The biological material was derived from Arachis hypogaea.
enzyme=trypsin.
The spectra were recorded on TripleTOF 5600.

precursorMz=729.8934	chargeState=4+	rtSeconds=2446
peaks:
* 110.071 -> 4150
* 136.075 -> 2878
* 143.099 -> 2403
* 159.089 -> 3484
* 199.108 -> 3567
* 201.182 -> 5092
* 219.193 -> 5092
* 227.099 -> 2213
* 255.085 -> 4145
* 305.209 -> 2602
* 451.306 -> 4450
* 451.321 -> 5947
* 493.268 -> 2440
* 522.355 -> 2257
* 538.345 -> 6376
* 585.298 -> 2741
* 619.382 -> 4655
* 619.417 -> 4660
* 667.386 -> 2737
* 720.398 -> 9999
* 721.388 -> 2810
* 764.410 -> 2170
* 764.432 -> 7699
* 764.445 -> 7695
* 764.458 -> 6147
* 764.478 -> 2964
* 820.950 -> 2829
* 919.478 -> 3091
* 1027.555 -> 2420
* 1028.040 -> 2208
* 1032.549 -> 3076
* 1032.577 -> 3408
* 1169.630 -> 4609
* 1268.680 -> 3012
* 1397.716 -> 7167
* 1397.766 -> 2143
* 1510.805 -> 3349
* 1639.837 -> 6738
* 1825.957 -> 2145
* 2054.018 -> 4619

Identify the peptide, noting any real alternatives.
[iTRAQ8plex]-NVNTGELHVEIEWLDVPESK[iTRAQ8plex]
Reliability: 0.99

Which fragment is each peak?
451.321 is y1 +K[iTRAQ8plex], 538.345 is y2 +S, 667.386 is y3 +E, 764.445 is y4 +P, 919.478 is b6, 1032.549 is b7 +L, 1169.630 is b8 +H, 1268.680 is b9 +V, 1397.716 is b10 +E, 1510.805 is b11 +I, 1639.837 is b12 +E, 1825.957 is b13 +W, 2054.018 is b15 +LD, 199.108 is internal PE-CO, 227.099 is internal PE, 110.071 is imm. H, 159.089 is imm. W, 305.209 is tag ion

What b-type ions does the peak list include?
b6, b7, b8, b9, b10, b11, b12, b13 and b15.

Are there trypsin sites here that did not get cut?
Missed cleavages: none.